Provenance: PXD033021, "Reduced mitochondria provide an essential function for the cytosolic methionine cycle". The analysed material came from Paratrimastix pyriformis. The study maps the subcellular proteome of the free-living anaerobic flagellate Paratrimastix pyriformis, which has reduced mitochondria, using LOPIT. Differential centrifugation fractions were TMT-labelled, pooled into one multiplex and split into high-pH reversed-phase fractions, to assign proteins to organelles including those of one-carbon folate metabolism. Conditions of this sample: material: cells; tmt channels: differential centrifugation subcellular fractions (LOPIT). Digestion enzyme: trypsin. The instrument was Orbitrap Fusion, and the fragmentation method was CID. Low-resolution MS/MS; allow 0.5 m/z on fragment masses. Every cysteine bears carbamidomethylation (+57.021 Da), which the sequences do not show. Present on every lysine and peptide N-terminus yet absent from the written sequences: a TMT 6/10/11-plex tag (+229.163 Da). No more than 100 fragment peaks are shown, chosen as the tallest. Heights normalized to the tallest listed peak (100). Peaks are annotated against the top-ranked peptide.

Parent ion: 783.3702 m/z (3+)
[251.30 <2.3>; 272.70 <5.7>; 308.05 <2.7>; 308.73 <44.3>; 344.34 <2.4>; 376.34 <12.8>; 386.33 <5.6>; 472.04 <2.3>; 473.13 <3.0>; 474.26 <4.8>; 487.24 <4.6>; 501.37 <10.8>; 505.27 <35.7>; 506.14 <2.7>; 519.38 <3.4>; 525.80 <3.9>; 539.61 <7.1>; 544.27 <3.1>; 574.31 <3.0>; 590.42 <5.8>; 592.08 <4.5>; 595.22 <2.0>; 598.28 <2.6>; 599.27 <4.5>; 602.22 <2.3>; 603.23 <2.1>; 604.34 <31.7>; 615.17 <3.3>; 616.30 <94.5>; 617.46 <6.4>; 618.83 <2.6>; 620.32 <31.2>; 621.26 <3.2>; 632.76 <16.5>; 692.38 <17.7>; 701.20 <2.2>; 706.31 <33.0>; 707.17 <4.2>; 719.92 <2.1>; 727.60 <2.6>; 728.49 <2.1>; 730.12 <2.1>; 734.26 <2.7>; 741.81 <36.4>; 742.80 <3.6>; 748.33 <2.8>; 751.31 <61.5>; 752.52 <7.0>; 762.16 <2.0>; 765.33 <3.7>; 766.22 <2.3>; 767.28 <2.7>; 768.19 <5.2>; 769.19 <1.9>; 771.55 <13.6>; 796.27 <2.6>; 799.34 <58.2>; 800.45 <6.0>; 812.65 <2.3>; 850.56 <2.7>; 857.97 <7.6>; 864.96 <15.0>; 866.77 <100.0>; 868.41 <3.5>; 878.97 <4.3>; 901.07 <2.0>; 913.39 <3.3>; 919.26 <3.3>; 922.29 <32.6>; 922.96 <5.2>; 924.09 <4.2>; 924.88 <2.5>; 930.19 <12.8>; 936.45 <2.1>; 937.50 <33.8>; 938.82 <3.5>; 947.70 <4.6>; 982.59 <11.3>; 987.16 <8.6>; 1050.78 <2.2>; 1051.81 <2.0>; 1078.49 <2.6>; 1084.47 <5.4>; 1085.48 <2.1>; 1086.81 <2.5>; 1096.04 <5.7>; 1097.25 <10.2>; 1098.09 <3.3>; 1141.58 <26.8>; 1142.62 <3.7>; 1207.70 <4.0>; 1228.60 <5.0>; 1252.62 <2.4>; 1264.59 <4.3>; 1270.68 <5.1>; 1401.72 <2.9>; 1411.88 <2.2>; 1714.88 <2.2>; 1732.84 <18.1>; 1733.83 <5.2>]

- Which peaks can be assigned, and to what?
  308.73 (b3++) | 376.34 (y1) | 386.33 (b1) | 474.26 (b6++) | 501.37 (b2) | 505.27 (y2) | 506.14 (y2 isotope) | 604.34 (b8++) | 616.30 (b3) | 617.46 (b3 isotope) | 620.32 (y3) | 621.26 (y3 isotope) | 632.76 (b9++) | 692.38 (y10-H2O++) | 706.31 (b10++) | 741.81 (b11++) | 751.31 (y4) | 799.34 (b12++) | 864.96 (b13++) | 866.77 (y13++) | 922.29 (b14++) | 937.50 (y6) | 987.16 (b15++) | 1078.49 (b7) | 1084.47 (y7) | 1085.48 (y7 isotope) | 1141.58 (y8) | 1142.62 (y8 isotope) | 1207.70 (b8) | 1252.62 (y9-H2O) | 1264.59 (b9) | 1270.68 (y9) | 1401.72 (y10) | 1732.84 (y13) | 1733.83 (y13 isotope)

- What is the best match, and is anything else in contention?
  RDDPSFMEGFADMDEK, probability 99%

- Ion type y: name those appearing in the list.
  y1, y2, y3, y4, y6, y7, y8, y9, y10 and y13.

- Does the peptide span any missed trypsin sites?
  The enzyme failed to cut after R1, giving a count of 1.

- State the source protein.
  Poly polymerase and DNA-ligase zn-finger region family protein (PAPYR_144, A0ABQ8UUZ7), residues 58 to 73.